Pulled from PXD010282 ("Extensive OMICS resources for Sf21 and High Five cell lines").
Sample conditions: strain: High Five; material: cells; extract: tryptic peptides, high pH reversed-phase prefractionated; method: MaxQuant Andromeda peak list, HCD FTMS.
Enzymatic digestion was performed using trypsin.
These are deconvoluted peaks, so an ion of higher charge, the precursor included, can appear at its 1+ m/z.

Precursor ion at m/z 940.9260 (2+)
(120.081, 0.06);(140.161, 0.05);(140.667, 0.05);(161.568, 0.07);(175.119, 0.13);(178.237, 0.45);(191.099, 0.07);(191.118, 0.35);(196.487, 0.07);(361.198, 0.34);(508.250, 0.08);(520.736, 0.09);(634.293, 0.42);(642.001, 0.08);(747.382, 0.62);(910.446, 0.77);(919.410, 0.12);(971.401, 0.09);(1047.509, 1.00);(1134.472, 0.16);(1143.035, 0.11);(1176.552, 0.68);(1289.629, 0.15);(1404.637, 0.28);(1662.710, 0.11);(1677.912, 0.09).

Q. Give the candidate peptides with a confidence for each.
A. AFEEDLEHYLGSEWR
Match probability: 99%

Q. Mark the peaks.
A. 120.081 -> immonium F, 175.119 -> y_1, 191.118 -> a_2, 361.198 -> y_2, 634.293 -> y_5, 747.382 -> y_6, 910.446 -> y_7, 971.401 -> b_8, 1047.509 -> y_8, 1134.472 -> b_9, 1176.552 -> y_9, 1289.629 -> y_10, 1404.637 -> y_11, 1662.710 -> y_13

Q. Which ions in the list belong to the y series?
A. y1, y2, y5, y6, y7, y8, y9, y10, y11 and y13.

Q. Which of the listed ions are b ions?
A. b8 and b9.

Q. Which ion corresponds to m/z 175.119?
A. The peak at m/z 175.119 is assigned to y_1, which represents the last residue (R), charge 1+.

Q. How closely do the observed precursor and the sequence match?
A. The calculated m/z comes out at 940.9261, for an error of -0.1 ppm.